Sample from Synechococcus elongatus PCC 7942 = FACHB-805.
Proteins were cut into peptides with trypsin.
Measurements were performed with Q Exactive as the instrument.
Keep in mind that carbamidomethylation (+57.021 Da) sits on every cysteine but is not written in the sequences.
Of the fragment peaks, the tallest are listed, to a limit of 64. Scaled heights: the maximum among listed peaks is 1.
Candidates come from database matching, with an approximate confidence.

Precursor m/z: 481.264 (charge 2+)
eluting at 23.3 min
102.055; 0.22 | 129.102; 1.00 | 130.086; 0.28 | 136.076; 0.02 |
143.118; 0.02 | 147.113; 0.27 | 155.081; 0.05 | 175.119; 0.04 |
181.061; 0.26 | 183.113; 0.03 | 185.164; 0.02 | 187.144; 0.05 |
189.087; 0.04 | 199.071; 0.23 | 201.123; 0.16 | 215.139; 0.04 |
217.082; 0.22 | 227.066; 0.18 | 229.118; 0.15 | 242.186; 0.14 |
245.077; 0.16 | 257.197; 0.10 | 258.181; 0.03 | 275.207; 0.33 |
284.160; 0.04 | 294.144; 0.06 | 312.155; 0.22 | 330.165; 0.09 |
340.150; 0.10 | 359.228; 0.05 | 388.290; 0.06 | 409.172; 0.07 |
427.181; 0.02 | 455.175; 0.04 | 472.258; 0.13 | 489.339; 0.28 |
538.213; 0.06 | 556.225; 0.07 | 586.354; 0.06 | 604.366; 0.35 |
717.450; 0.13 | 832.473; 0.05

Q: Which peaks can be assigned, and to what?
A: y1 147.11; y2 275.21; y3 388.29; y4 489.34; y5 604.37; y6 717.45; y6(2+) 359.23; y7 832.47; b2 245.08; y1-H2O 129.10; y1-NH3 130.09; y2-H2O 257.20; y2-NH3 258.18; y5-H2O 586.35; b2-H2O 227.07; b3-H2O 340.15; b4-H2O 455.18; b5-H2O 556.23; a1 102.06; a2 217.08; a3 330.17; precursor-H2O(2+) 472.26; internal TL-CO 187.14; internal DL-CO 201.12; internal TL 215.14; internal DL 229.12; internal LK 242.19

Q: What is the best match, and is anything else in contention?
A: EDLDTLKK
Reliability: 99%

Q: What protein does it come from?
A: Probable porin major outer membrane protein (Synpcc7942_1635, Q31MQ4), residues 116 to 123; the same sequence is also encoded elsewhere (other genes: 3).

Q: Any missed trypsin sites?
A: The number of missed sites is 1: after K7.